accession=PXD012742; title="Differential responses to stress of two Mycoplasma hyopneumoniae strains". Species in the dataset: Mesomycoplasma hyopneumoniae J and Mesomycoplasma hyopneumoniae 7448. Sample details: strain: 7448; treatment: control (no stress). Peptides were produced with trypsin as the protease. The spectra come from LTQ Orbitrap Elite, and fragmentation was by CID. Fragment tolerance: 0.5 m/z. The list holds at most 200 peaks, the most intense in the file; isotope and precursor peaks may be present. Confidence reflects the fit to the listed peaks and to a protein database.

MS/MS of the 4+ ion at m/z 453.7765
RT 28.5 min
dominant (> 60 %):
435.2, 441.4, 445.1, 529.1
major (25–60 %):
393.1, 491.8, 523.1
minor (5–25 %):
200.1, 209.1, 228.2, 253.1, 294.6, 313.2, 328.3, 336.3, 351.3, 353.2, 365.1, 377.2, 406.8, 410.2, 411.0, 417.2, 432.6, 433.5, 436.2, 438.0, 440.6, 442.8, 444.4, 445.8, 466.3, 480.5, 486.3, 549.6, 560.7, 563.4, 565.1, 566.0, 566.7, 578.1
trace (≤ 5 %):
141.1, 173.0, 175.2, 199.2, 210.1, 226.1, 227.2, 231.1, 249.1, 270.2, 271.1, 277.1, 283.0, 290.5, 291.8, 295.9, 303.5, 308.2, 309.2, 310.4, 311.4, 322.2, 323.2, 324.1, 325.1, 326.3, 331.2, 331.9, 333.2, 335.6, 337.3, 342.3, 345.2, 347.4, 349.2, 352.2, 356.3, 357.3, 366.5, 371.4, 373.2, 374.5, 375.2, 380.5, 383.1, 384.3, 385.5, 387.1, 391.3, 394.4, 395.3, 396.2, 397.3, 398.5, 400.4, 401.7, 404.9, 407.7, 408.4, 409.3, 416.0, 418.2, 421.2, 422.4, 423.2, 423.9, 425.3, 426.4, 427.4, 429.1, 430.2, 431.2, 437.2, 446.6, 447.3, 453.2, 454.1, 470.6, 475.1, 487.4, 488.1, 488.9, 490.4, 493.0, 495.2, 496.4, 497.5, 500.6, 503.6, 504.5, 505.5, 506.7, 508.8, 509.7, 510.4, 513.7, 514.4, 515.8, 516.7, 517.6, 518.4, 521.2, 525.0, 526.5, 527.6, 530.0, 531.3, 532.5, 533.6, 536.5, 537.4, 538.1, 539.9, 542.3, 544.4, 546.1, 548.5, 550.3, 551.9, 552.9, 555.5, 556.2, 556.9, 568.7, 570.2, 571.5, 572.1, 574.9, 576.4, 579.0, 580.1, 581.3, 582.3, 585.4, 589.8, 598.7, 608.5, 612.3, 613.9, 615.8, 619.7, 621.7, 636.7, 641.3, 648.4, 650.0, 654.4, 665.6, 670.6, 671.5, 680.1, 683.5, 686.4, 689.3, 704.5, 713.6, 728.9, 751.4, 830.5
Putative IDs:
  NIKPETFTPALIALKR [98%]
Chemical formula: C84H142N22O22
Mass error: +5.5 ppm
Backbone bonds with an ion: 7 of 15
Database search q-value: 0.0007
Protein match: Putative P216 surface protein (MHJ_0493, Q4A9J2)
Stretches of unproven order: K3-T6, A10-A13, L14-R16
Assigned peaks:
209.1 → y3++
393.1 → y7++
441.4 → y8++
294.6 → y8+++
491.8 → y9++
529.1 → y14+++
566.7 → y15+++
228.2 → b2
683.5 → b6
830.5 → b7
435.2 → b4-H2O
565.1 → y10++ or b5-NH3
436.2 → b4-H2O M+1